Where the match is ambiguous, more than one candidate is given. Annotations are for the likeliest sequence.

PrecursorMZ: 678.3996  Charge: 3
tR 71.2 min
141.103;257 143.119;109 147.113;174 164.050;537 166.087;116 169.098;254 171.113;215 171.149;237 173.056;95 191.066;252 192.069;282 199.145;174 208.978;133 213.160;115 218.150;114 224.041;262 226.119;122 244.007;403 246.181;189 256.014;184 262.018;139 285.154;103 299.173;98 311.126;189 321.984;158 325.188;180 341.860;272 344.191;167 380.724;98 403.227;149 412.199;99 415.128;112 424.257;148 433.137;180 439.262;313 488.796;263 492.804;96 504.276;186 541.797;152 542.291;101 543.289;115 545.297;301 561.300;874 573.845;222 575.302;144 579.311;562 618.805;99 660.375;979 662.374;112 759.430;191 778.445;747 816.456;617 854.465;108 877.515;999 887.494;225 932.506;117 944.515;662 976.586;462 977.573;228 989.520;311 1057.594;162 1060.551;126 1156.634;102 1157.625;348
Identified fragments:
y1 +K 147.113
y2 +A 218.150
y4 +NA 403.227
y5 +T 504.276
y6 +G 561.300
y7 +V 660.375
y8 +V 759.430
y9 +G 816.456
y10 +A 887.494
y11 +G 944.515
y12 +L 1057.594
b5 424.257
b9 778.445
b10 +V 877.515
b11 +V 976.586
y6-H2O 543.289
int(AP-CO) 141.103
int(VA-CO) 143.119
int(AP) 169.098
int(VA) 171.113
int(VV-CO) 171.149
int(VV) 199.145
int(VL) 213.160
int(GAGV) 285.154
int(LGAG) 299.173
int(PGVA) 325.188
Plausible peptides:
* VPGVAPASVVVLGAGVVGTNAAK (98%)
PTMs: none; Elemental formula: C91H157N25O27; Theoretical neutral mass: 2032.1681 Da; Matched intensity: 53%; From protein: Alanine dehydrogenase (DFE_2699, A0A2Z6B1S4); Measured neutral mass: 2032.177 Da; Peptide ends: one end was not made by the enzyme

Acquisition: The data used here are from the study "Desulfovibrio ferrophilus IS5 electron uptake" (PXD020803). Taxon: Desulfovibrio ferrophilus. Enzyme used for proteolysis: trypsin. The data come from Q Exactive HF.